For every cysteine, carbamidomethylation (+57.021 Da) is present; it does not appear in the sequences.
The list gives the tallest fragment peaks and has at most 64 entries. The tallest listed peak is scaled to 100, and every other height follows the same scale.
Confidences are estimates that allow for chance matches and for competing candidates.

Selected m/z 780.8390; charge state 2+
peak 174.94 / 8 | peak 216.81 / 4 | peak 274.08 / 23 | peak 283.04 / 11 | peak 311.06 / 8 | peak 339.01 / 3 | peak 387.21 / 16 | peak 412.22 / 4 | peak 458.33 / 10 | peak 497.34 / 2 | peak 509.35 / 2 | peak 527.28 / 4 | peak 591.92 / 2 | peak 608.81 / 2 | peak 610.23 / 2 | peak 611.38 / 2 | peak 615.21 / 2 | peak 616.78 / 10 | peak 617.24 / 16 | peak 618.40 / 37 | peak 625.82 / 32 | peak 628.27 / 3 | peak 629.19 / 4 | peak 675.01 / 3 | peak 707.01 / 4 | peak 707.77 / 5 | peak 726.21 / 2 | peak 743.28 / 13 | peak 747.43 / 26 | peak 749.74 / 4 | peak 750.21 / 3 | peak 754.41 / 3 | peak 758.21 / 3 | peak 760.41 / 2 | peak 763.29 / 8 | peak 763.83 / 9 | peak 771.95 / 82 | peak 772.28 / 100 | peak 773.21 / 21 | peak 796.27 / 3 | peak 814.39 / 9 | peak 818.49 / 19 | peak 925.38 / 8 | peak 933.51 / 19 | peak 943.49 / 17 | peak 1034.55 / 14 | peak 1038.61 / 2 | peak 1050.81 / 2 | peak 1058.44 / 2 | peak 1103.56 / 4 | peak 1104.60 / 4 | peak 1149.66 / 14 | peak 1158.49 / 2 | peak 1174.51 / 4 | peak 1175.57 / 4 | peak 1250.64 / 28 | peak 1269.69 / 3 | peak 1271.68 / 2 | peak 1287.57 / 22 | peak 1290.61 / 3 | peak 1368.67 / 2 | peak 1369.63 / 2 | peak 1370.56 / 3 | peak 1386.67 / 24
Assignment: FYTDTDAECAIVR (prob. 99%)
Modifications: only the fixed ones; Molecular formula: C67H101N17O24S; Calculated mass: 1559.6926 Da; Error: -18.7 ppm
Matched peaks:
y2 +VR	274.08
y3 +I	387.21
y4 +A	458.33
y5 +C	618.40
y6 +E	747.43
y7 +A	818.49
y8 +D	933.51
y9 +T	1034.55
y10 +D	1149.66
y11 +T	1250.64
y11++	625.82
b2 +FY	311.06
b3 +T	412.22
b4 +D	527.28
b5 +T	628.27
b6 +D	743.28
b7 +A	814.39
b8 +E	943.49
b9 +C	1103.56
b10 +A	1174.51
b11 +I	1287.57
b12 +V	1386.67
b4-H2O	509.35
b5-H2O	610.23
b7-H2O	796.27
b8-H2O	925.38
b11-H2O	1269.69
b12-H2O	1368.67
b12-NH3	1369.63
prec-H2O++	772.28

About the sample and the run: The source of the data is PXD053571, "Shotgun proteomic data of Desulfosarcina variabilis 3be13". Organism of origin: Desulfosarcina variabilis str. Montpellier. Recorded for this sample: strain: 3be13; material: cell pellet. Peptides were generated by digestion with trypsin. The instrument in this experiment was Bruker Daltonics amaZon series. Fragment masses are of low resolution, good to about 0.5 m/z.